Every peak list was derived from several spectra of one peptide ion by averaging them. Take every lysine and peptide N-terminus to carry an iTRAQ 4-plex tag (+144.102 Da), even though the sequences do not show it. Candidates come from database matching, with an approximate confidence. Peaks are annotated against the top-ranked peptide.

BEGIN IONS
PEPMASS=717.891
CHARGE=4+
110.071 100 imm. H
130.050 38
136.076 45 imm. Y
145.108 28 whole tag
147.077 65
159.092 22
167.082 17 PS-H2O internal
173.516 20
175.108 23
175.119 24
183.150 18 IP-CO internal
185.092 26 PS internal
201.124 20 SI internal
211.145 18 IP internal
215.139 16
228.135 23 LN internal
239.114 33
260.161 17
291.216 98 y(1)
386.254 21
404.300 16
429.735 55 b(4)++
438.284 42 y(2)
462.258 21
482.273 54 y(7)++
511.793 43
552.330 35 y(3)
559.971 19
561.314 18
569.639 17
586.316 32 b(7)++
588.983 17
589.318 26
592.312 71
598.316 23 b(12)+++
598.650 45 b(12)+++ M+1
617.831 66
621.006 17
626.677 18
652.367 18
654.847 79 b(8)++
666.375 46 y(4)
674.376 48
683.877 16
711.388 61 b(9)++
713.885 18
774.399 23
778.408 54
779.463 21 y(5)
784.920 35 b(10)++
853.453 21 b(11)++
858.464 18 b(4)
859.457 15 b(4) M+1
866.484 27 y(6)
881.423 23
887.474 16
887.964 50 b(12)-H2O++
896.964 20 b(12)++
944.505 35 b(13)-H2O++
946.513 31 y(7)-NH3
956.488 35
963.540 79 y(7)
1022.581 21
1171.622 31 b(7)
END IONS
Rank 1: YKYDIAEHLFHSIPSLNNFK
Confidence: near certain, 99%
Modifications: only the fixed ones; Calculated monoisotopic mass: 2867.5336 Da; Share of listed intensity explained: 58%; Backbone bonds with an ion: 14 of 19

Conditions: Sample species: Plasmodium falciparum. Fragment ions were generated by HCD.